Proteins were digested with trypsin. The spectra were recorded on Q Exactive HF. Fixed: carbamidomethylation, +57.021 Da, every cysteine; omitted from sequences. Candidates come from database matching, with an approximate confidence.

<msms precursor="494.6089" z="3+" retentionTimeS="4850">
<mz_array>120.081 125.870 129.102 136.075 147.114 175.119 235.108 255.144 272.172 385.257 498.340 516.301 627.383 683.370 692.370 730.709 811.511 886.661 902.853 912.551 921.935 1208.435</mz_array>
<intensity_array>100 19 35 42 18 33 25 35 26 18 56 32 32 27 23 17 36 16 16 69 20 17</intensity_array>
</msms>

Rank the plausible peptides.
VGEFHTALELLPR
Confidence in the match: confident, 99%

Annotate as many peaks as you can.
- imm. F, 120.081
- a2, 129.102
- y1, 175.119
- y2-NH3, 255.144
- y2, 272.172
- y3, 385.257
- y4, 498.340
- y9-H2O++, 516.301
- y5, 627.383
- y7, 811.511
- y8, 912.551